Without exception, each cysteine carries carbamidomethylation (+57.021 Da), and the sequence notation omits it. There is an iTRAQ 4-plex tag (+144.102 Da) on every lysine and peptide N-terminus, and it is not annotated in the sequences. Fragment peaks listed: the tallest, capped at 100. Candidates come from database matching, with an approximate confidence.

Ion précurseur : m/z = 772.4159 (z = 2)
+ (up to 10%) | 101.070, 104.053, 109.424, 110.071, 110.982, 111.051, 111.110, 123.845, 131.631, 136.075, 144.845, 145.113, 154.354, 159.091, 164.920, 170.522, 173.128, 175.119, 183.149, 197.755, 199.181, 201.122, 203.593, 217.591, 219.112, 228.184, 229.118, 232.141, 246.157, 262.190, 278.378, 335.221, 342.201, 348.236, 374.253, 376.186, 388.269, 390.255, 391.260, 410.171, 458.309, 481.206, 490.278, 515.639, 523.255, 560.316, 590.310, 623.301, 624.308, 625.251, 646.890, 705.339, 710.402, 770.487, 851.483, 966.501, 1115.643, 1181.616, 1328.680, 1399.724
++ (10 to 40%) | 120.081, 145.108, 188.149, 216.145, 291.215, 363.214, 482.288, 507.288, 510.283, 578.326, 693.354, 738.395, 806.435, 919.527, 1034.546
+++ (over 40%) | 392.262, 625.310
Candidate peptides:
1. AFFDLIDADTK 0.99
Elemental formula: C66[13C]6H110N14[15N]2O21
Mass error: -0.1 ppm
Matched intensity: 79%
Backbone bonds with an ion: 10 of 10
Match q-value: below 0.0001
Protein: GPI inositol-deacylase (Pgap1, Q3UUQ7)
Organism: Mus musculus
Measured neutral mass: 1542.817 Da
Order taken from the database: none
Explained peaks: immonium F = 120.081 | intact tag = 145.108 | a_1 = 188.149 | int(DL-28) = 201.122 | b_1 = 216.145 | int(DL) = 229.118 | y_1 = 291.215 | a_2 = 335.221 | int(DLI) = 342.201 | b_2 = 363.214 | y_2-18 = 374.253 | int(FDL) = 376.186 | y_2 = 392.262 | int(FFD) = 410.171 | a_3 = 482.288 | y_3 = 507.288 | b_3 = 510.283 | int(FFDL) = 523.255 | y_4-18 = 560.316 | y_4 = 578.326 | b_4 = 625.310 | y_5 = 693.354 | a_5 = 710.402 | b_5 = 738.395 | y_6 = 806.435 | b_6 = 851.483 | y_7 = 919.527 | b_7 = 966.501 | y_8 = 1034.546 | y_9 = 1181.616 | y_10 = 1328.680

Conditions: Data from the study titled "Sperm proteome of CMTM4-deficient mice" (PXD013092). The biological material was derived from Mus musculus. The sample: material: sperm; itraq mix: Cmtm4 knockout and wild type. The proteins had been digested by trypsin. Data were collected on Q Exactive.